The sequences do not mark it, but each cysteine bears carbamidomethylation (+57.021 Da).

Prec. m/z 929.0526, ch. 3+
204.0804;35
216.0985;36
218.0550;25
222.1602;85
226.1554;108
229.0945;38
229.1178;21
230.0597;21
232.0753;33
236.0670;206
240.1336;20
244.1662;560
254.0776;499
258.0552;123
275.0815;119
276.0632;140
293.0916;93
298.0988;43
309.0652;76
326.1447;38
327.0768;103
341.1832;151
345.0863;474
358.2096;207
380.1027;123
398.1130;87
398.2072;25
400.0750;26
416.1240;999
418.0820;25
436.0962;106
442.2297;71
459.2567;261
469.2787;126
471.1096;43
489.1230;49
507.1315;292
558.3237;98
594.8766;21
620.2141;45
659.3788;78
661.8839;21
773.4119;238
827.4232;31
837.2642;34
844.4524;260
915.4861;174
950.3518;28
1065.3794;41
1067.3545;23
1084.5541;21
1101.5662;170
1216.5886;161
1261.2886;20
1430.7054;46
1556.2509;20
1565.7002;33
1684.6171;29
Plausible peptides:
1. (+27.99)-SCCAIDYCCHTLDWAANTVTNPK: leaning
2. S(+27.99)CCAIDYCCHTLDWAANTVTNPK: doubtful
Neutral mass: 2784.136 Da
Identified fragments, assuming the first:
  244.17 y2
  358.21 y3
  459.26 y4
  558.32 y5
  659.38 y6
  773.41 y7
  844.45 y8
  915.49 y9
  1101.57 y10
  1216.59 y11
  1430.71 y13
  276.06 b2
  436.10 b3
  507.13 b4
  620.21 b5
  226.16 y2-H2O
  341.18 y3-NH3
  442.23 y4-NH3
  827.42 y8-NH3
  1084.55 y10-NH3
  258.06 b2-H2O
  418.08 b3-H2O
  489.12 b4-H2O
  204.08 int. CA-CO
  216.10 int. NT
  229.12 int. ID
  232.08 int. CA
  298.10 int. CH

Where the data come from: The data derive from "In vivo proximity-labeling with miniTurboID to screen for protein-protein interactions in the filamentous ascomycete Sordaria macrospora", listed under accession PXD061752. The sample derives from Sordaria macrospora. Recorded for this sample: material: mycelium, biotin affinity-enriched proteins; medium: Biomalt maize medium. Peptides were produced with trypsin as the protease. The mass spectrometer was Q Exactive HF. Charge deconvolution was applied to those fragments whose charge was readable.